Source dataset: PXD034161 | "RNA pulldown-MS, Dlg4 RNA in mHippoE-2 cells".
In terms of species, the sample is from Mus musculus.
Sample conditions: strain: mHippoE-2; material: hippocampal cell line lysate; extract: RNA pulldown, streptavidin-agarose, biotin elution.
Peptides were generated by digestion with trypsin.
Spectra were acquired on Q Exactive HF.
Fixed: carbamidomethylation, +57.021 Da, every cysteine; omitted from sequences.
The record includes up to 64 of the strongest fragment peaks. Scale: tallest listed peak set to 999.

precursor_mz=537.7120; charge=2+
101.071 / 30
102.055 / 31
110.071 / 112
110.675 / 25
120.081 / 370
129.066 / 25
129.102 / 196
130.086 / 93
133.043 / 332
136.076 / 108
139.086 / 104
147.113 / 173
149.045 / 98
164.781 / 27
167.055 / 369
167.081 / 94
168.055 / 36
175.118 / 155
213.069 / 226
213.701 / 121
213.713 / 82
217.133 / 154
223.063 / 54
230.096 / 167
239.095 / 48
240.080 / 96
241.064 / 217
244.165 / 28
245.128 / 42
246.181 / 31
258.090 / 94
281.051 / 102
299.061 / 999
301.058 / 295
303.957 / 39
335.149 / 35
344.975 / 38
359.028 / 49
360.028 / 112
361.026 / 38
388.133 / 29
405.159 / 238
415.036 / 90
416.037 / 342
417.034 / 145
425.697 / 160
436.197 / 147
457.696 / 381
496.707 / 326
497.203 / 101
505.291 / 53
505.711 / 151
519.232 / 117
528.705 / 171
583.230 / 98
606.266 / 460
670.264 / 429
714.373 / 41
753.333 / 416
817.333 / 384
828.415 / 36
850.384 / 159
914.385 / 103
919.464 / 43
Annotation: 175.12 = y1+ +R; 335.15 = y2+ +C; 436.20 = y3+ +T; 583.23 = y4+ +M(+15.99); 670.26 = y5+ +S; 817.33 = y6+ +F; 914.39 = y7+ +P; 457.70 = y7++; 258.09 = b2+ +CP; 405.16 = b3+ +F; 519.23 = y4-CH4SO+; 606.27 = y5-CH4SO+; 753.33 = y6-CH4SO+; 850.38 = y7-CH4SO+; 425.70 = y7-CH4SO++; 240.08 = b2-H2O+; 133.04 = a1+; 230.10 = a2+; 505.71 = prec-CH4SO++; 528.71 = prec-H2O++; 120.08 = imm F
Peptide: CPFSM(+15.99)TCR
Confidence: almost certain
Molecular formula: C42H67N13O14S3
Backbone bonds with an ion: 7 of 7
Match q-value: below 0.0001
Source protein: tRNA-dihydrouridine(47) synthase [NAD(P)(+)]-like (Dus3l, Q91XI1)
Protein's organism: Mus musculus
Observed mass: 1073.409 Da